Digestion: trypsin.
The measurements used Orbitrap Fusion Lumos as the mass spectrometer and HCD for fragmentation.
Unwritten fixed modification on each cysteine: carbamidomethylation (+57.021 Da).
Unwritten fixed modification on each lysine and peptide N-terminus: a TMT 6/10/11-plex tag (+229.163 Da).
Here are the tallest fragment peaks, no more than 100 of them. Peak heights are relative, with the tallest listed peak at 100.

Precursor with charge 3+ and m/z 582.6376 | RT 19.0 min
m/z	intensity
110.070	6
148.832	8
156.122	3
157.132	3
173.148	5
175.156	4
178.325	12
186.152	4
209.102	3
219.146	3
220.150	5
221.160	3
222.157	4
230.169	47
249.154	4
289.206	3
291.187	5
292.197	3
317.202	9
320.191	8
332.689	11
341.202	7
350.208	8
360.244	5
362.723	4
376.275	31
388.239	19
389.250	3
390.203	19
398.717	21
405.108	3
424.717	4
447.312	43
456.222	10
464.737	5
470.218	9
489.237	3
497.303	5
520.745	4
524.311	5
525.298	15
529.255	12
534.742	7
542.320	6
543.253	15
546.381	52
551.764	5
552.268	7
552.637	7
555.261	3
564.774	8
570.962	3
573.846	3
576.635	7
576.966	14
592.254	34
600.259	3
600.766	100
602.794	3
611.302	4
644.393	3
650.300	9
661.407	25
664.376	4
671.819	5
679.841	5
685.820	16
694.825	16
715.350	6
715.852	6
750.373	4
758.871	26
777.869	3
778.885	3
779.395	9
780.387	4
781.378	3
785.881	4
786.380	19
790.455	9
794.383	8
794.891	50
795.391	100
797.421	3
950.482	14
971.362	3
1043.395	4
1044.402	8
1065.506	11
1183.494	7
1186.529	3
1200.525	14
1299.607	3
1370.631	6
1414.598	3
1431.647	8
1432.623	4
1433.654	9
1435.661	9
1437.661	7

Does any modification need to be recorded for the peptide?
Negative.

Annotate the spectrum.
mz,ion
376.275,y1
447.312,y2
546.381,y3
661.407,y4
790.455,y5
950.482,y6
1065.506,y7
611.302,y8++
679.841,y9++
715.350,y10++
317.202,b1
388.239,b2
525.298,b3
341.202,b4++
398.717,b5++
543.253,b7++
1200.525,b8
600.766,b8++
650.300,b9++
1370.631,b10
685.820,b10++
602.794,y8-NH3++
664.376,b4-NH3
332.689,b4-NH3++
779.395,b5-NH3
390.203,b5-NH3++
470.218,b6-NH3++
534.742,b7-NH3++
1183.494,b8-NH3
592.254,b8-NH3++
289.206,a1
360.244,a2
497.303,a3
576.635,precursor-H2O+++
576.966,precursor-NH3+++
209.102,internal AH
405.108,internal DCE
110.070,imm H
230.169,tag ion
715.852,y10++ M+1

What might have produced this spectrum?
SAHRDCEDVAK
Assignment confidence: very high